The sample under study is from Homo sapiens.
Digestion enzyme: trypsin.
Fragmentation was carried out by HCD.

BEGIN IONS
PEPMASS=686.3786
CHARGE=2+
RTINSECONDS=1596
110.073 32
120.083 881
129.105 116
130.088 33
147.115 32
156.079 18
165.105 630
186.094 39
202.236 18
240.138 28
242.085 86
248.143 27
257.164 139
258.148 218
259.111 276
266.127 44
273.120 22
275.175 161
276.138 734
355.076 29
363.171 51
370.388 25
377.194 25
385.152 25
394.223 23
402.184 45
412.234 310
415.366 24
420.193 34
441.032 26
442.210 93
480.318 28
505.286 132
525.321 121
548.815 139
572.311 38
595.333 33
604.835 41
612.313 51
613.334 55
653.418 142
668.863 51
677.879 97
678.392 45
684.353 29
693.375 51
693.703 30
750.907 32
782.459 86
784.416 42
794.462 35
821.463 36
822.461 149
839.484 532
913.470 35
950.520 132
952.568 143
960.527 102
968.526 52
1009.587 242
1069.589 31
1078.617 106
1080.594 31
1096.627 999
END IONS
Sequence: FQSGIGEKLHQK
Confidence: almost certain, 99%
Molecular formula: C61H98N18O18
Explained intensity: 74%
Bond coverage: 10 of 11
Source protein: Peroxisomal carnitine O-octanoyltransferase (CROT, Q9UKG9)
Location: 58-69
Precursor neutral mass: 1370.743 Da
Stretches of unproven order: F1-Q2
Peak labels: 110.07 (Imm-H), 120.08 (Imm-F), 129.11 (y1-H2O), 130.09 (y1-NH3), 147.12 (y1), 248.14 (a2), 257.16 (y2-H2O), 258.15 (y2-NH3), 259.11 (b2-NH3), 266.13 (HQ internal), 273.12 (QSG internal), 275.18 (y2), 276.14 (b2), 363.17 (b3), 394.22 (y3-H2O), 402.18 (b4-H2O), 412.23 (y3), 420.19 (b4), 525.32 (y4), 548.82 (y10(2+)), 613.33 (b11(2+)), 653.42 (y5), 782.46 (y6), 822.46 (y7-NH3), 839.48 (y7), 952.57 (y8), 960.53 (b9), 1009.59 (y9), 1078.62 (y10-H2O), 1096.63 (y10)